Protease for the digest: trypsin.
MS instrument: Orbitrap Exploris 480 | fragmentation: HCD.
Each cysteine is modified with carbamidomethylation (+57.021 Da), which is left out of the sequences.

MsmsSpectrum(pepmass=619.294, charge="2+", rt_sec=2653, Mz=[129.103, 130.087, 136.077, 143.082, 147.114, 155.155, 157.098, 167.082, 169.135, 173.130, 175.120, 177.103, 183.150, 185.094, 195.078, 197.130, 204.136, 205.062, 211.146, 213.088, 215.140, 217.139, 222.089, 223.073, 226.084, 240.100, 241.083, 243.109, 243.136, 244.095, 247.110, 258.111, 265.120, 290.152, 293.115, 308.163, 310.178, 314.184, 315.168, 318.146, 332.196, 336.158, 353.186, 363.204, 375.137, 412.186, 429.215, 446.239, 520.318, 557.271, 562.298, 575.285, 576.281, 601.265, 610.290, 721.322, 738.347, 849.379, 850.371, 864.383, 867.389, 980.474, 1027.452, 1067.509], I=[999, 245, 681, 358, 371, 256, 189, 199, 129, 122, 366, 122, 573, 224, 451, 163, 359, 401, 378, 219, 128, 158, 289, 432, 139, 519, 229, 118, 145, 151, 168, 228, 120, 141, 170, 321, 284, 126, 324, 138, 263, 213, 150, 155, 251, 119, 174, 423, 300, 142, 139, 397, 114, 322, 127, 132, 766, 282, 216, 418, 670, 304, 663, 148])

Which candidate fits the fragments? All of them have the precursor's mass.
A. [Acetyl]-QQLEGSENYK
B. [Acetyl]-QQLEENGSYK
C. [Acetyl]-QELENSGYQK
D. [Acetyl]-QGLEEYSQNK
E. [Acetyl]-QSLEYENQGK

Answer: E
Number of matched b and y ions: 3 for A, 3 for B, 2 for C, 3 for D and 10 for E.

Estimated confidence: strong
Explained peaks: 129.103: y1-H2O, 738.347: y6, 136.077: Y immonium, 867.389: y7, 240.100: b2-H2O, 446.239: y4, 575.285: y5, 147.114: y1, 204.136: y2, 143.082: a1, 315.168: y3-NH3, 980.474: y8, 849.379: y7-H2O, 332.196: y3, 130.087: y1-NH3, 241.083: b2-NH3, 258.111: b2, 850.371: y7-NH3, 429.215: y4-NH3, 293.115: internal EY, 244.095: internal EN, 353.186: b3-H2O, 1067.509: y9, 243.136: internal LE, 557.271: y5-H2O, 226.084: internal EN-H2O, 721.322: y6-NH3, 215.140: internal LE-CO, 610.290: precursor-H2O++, 314.184: y3-H2O, 265.120: internal EY-CO, 243.109: internal NQ